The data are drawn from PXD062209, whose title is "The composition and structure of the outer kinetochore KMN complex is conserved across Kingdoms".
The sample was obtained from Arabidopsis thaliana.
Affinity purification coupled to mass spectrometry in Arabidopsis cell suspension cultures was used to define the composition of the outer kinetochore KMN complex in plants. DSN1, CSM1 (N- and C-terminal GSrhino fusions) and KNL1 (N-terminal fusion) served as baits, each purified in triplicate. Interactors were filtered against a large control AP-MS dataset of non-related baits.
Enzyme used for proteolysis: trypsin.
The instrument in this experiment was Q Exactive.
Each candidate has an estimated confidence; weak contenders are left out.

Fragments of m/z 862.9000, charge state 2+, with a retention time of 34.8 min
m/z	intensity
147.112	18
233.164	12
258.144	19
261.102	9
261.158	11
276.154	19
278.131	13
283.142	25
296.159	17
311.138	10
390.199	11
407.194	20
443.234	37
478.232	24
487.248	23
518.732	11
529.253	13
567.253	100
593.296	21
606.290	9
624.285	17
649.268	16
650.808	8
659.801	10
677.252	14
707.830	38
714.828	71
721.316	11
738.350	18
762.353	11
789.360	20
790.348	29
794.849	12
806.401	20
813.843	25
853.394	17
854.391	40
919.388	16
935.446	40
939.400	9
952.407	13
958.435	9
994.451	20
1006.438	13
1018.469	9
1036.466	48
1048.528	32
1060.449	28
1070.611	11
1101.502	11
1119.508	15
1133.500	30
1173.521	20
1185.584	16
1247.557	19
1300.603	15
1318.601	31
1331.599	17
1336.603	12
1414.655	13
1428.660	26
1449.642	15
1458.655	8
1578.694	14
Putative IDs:
- FYNDHLESLQAMEK (99%)
Mods: none; Chemical formula: C76H113N19O25S; Calculated monoisotopic mass: 1723.7876 Da; Precursor mass error: -1.2 ppm; Intensity explained: 45%; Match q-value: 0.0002
Annotation: y1 at 147.11, y2 at 276.15, y3 at 407.19, y4 at 478.23, y5 at 606.29, y7 at 806.40, y8 at 935.45, y9 at 1048.53, y10 at 1185.58, y10²⁺ at 593.30, y11 at 1300.60, y11²⁺ at 650.81, y12 at 1414.66, y12²⁺ at 707.83, y13²⁺ at 789.36, b2 at 311.14, b6 at 790.35, b7 at 919.39, b9 at 1119.51, b10 at 1247.56, b10²⁺ at 624.29, b11 at 1318.60, b11²⁺ at 659.80, b12 at 1449.64, b13 at 1578.69, y2-H2O at 258.14, b9-H2O at 1101.50, a2 at 283.14, a6 at 762.35, precursor-NH3²⁺ at 854.39